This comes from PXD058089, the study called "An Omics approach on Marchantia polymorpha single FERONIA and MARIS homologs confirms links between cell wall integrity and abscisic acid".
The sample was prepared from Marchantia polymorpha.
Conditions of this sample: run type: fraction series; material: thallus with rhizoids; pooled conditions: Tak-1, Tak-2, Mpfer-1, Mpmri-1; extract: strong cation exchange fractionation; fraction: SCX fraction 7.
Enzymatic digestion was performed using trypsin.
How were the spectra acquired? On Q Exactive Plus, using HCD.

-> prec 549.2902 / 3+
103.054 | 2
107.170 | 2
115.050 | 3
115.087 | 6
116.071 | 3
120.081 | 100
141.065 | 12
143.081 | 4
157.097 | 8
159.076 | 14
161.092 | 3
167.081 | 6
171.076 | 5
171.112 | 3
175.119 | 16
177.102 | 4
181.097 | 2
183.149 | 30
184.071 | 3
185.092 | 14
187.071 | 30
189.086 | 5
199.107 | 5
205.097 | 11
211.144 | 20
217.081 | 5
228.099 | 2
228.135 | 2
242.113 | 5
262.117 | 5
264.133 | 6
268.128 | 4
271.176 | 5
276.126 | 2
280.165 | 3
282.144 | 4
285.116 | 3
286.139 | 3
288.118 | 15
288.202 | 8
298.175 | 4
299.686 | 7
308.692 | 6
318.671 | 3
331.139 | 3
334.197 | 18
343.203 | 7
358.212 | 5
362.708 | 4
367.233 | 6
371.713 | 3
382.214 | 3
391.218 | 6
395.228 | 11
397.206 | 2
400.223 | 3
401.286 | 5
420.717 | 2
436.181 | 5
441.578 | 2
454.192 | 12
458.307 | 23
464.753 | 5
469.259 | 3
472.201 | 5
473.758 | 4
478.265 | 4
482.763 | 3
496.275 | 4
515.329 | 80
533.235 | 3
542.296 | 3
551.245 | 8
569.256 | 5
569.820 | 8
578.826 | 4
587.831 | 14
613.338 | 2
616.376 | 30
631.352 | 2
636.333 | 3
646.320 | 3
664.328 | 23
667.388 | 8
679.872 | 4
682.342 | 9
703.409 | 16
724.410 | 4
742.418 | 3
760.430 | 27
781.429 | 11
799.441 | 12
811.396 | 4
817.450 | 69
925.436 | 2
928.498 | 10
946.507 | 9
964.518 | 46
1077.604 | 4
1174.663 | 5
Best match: ADTPSPIFGGSTGGLLR
Reliability: 0.99
Not ruled out: nothing close
Mass error: +1.0 ppm
Matched intensity: 83%
Bonds covered: 15 of 16
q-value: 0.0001
Observed mass: 1644.849 Da
Residues the ladder does not order: A1-D2
Peak assignments: 175.119 = y(1), 288.202 = y(2), 401.286 = y(3), 458.307 = y(4), 515.329 = y(5), 616.376 = y(6), 308.692 = y(6)++, 703.409 = y(7), 760.430 = y(8), 817.450 = y(9), 964.518 = y(10), 482.763 = y(10)++, 1077.604 = y(11), 1174.663 = y(12), 587.831 = y(12)++, 631.352 = y(13)++, 679.872 = y(14)++, 187.071 = b(2), 288.118 = b(3), 472.201 = b(5), 569.256 = b(6), 682.342 = b(7), 271.176 = y(2)-NH3, 299.686 = y(6)-H2O++, 343.203 = y(7)-H2O++, 742.418 = y(8)-H2O, 371.713 = y(8)-H2O++, 799.441 = y(9)-H2O, 400.223 = y(9)-H2O++, 946.507 = y(10)-H2O, 473.758 = y(10)-H2O++, 578.826 = y(12)-H2O++, 454.192 = b(5)-H2O, 551.245 = b(6)-H2O, 664.328 = b(7)-H2O, 811.396 = b(8)-H2O, 925.436 = b(10)-H2O, 159.076 = a(2), 115.050 = internal-GG, 157.097 = internal-PS-CO, 161.092 = internal-ST-CO, 167.081 = internal-PS-H2O, 171.076 = internal-ST-H2O, 171.112 = internal-GL, 177.102 = internal-FG-CO, 181.097 = internal-TP-H2O, 183.149 = internal-PI-CO, 185.092 = internal-PS, 189.086 = internal-ST, 199.107 = internal-TP, 205.097 = internal-FG, 211.144 = internal-PI, 217.081 = internal-DT, 228.135 = internal-GGL, 262.117 = internal-FGG, 264.133 = internal-PSP-H2O, 268.128 = internal-TPS-H2O, 280.165 = internal-SPI-H2O, 282.144 = internal-PSP, 286.139 = internal-TPS, 298.175 = internal-SPI, 358.212 = internal-PIF, 395.228 = internal-PSPI, 542.296 = internal-PSPIF, 120.081 = imm F